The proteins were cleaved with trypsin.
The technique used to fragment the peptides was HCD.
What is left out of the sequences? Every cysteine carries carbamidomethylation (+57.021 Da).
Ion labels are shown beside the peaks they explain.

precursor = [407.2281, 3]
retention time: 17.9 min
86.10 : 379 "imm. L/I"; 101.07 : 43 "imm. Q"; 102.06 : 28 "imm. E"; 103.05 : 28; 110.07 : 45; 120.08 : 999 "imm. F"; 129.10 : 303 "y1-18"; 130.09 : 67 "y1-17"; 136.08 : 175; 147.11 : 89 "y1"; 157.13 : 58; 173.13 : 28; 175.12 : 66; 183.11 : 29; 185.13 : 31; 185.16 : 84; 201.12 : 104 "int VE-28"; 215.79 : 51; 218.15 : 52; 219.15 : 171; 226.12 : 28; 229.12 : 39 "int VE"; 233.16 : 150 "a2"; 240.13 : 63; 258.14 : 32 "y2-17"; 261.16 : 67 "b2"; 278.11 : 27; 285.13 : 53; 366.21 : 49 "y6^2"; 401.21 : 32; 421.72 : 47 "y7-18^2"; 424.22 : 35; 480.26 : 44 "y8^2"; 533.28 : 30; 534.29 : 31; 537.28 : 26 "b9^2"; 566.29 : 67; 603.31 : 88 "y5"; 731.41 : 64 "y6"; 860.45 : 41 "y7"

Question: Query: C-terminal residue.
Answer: Lysine, symbol K.

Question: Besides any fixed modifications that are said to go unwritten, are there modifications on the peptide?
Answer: No modifications to list.

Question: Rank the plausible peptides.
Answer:
- FLVEKAEQQK, confident